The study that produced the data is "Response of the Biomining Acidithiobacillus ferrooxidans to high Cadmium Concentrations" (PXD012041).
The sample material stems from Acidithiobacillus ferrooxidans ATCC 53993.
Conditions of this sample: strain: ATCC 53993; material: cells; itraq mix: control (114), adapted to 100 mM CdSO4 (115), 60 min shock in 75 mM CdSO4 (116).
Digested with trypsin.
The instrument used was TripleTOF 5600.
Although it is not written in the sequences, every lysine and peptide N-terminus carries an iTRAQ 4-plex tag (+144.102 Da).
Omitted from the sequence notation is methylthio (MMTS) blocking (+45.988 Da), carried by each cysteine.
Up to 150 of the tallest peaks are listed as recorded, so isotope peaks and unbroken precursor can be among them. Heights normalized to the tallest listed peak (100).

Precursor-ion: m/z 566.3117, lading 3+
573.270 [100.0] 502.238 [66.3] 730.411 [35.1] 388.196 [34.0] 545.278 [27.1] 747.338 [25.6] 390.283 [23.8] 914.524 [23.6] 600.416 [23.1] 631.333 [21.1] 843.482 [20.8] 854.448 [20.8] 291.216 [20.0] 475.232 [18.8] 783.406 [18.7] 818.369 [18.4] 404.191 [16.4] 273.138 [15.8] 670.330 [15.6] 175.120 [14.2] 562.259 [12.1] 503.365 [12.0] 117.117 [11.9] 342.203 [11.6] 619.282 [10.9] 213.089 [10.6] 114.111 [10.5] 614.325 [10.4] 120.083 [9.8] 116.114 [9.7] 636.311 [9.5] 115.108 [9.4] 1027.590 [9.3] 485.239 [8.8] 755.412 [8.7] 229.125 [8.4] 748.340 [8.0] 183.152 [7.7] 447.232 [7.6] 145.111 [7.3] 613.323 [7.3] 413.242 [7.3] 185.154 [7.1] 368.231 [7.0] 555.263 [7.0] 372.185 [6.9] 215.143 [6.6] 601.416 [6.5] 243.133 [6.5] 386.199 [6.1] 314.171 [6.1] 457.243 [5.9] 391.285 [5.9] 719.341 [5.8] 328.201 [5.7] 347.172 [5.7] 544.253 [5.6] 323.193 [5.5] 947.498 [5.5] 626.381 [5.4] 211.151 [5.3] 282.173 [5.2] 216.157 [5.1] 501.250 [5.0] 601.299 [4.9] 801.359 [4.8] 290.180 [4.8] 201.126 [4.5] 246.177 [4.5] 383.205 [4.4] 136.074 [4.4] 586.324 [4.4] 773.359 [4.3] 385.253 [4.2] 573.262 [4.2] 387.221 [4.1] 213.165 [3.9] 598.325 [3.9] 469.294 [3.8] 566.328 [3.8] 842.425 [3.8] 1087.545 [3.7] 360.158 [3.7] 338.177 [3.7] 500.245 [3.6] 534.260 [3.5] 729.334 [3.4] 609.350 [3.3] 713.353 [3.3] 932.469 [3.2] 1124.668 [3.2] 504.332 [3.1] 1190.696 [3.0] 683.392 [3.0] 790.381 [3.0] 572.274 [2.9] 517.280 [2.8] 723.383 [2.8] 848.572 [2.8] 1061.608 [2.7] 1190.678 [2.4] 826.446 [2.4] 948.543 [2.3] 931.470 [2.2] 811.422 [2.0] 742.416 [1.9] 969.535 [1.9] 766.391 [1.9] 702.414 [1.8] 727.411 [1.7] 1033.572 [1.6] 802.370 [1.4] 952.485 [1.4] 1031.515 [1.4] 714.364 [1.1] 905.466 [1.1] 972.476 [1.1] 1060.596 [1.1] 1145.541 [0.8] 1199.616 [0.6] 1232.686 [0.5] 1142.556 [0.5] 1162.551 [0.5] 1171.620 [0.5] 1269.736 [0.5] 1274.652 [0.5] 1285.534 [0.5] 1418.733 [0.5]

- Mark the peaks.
  y1 +R = 175.120 | y5 = 631.333 | y6 +V = 730.411 | y7 +I = 843.482 | y8 +A = 914.524 | y10 +PL = 1124.668 | b3 +AGD = 388.196 | b4 +N = 502.238 | b5 +A = 573.270 | b6 +P = 670.330 | b7 +L = 783.406 | b8 +A = 854.448 | y3-NH3 = 372.185 | y5-H2O = 613.323 | y5-NH3 = 614.325 | y7-H2O 2+ = 413.242 | b5-H2O = 555.263 | b7-NH3 = 766.391 | a5 = 545.278 | a7 = 755.412 | internal-EL = 243.133 | internal-IVE = 342.203 | reporter = 114.111 | reporter = 115.108 | reporter = 116.114 | reporter = 117.117

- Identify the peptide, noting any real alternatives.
  AGDNAPLAIVELVDR
Certainty: secure
Could also be: none